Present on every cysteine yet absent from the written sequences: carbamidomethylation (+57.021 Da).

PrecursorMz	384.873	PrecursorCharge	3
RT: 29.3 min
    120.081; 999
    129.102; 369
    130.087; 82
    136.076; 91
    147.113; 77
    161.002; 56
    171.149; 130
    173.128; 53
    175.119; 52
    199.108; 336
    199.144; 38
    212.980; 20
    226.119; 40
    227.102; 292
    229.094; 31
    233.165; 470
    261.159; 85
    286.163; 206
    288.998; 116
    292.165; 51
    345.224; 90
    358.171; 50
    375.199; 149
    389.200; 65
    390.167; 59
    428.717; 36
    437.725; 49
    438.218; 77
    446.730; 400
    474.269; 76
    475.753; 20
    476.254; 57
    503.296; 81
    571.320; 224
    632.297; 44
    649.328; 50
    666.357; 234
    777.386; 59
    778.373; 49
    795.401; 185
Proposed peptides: {"LFPEYKNNK": "secure, 99%"}
Calculated mass: 1151.5975 Da
Matched intensity: 78%
Backbone bonds with an ion: 7 of 8
From protein: Lysosomal protective protein (CTSA, P10619)
Species: Homo sapiens
Observed mass: 1151.597 Da
Order not fixed by the main ion series: L1-F2
Fragment matches:
imm. F	120.081
a2	233.165
b7^2+	446.730
y1-18	129.102
internal-PE-28	199.108
internal-PE	227.102
y5	666.357
y6	795.401
y3	375.199
imm. Y	136.076
b2	261.159
y1-17	130.087
y4	503.296
b7-17^2+	438.218
y1	147.113
y6-18^2+	389.200
y6-18	777.386
internal-PEY	390.167
internal-YK	292.165
y5-17	649.328
y3-17	358.171
y6-17	778.373
b7-18^2+	437.725
internal-NN	229.094

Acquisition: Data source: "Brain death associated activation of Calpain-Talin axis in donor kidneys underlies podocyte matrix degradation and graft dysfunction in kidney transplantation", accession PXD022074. Organism(s): Homo sapiens. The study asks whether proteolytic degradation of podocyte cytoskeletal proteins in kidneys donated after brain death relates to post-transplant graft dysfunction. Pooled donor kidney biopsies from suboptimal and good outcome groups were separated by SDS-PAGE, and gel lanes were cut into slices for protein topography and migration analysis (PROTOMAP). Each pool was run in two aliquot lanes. The sample: run type: fraction series; material: kidney cortex biopsy, pooled; fraction: gel slice 18. Proteins were digested with trypsin. For these measurements the instrument was Q Exactive HF.